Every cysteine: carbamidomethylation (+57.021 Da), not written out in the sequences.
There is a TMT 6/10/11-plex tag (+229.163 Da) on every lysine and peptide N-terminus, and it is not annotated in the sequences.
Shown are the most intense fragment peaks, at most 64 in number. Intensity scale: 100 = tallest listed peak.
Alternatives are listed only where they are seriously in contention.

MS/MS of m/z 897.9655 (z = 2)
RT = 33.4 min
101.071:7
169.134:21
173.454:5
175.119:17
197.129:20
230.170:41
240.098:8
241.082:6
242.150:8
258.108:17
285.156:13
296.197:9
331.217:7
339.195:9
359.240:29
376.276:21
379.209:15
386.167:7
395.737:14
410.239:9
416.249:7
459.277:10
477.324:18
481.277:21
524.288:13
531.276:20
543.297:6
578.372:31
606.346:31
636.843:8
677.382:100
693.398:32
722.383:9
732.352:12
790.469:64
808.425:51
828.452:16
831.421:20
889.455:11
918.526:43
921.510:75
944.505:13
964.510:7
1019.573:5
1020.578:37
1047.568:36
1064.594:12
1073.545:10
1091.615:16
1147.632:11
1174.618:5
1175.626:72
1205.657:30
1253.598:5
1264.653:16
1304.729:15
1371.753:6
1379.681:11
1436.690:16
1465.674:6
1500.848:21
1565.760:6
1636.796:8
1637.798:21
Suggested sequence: WDSNVIETFDIAR [99%]
Modified residues: only the fixed ones; Formula: C78[13C]4H124N19[15N]O25; Theoretical neutral mass: 1793.9151 Da; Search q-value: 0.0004; Observed mass: 1793.916 Da; Order not fixed by the main ion series: S3-N4, T8-D10, I11-A12
Marked peaks:
101.071:7 [?]
169.134:21 [?]
173.454:5 [?]
175.119:17 [y1]
197.129:20 [?]
230.170:41 [whole tag]
240.098:8 [?]
241.082:6 [?]
242.150:8 [?]
258.108:17 [?]
285.156:13 [?]
296.197:9 [?]
331.217:7 [?]
339.195:9 [?]
359.240:29 [y3]
376.276:21 [?]
379.209:15 [?]
386.167:7 [?]
395.737:14 [?]
410.239:9 [?]
416.249:7 [b1]
459.277:10 [?]
477.324:18 [?]
481.277:21 [?]
524.288:13 [?]
531.276:20 [b2]
543.297:6 [?]
578.372:31 [?]
606.346:31 [?]
636.843:8 [?]
677.382:100 [?]
693.398:32 [?]
722.383:9 [y6]
732.352:12 [b4]
790.469:64 [?]
808.425:51 [?]
828.452:16 [?]
831.421:20 [b5]
889.455:11 [precursor-NH3++]
918.526:43 [?]
921.510:75 [?]
944.505:13 [b6]
964.510:7 [y8]
1019.573:5 [?]
1020.578:37 [?]
1047.568:36 [?]
1064.594:12 [?]
1073.545:10 [b7]
1091.615:16 [?]
1147.632:11 [?]
1174.618:5 [?]
1175.626:72 [?]
1205.657:30 [?]
1253.598:5 [?]
1264.653:16 [y11]
1304.729:15 [?]
1371.753:6 [?]
1379.681:11 [y12]
1436.690:16 [b10]
1465.674:6 [?]
1500.848:21 [?]
1565.760:6 [?]
1636.796:8 [?]
1637.798:21 [?]

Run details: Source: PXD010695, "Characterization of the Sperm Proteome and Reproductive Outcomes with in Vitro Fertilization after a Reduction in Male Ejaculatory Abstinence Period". Sample origin: Homo sapiens. Sample conditions: material: sperm from semen; clinical group: normal. The proteins were cleaved with trypsin. The mass spectrometer used was Orbitrap Fusion, with HCD as the fragmentation method.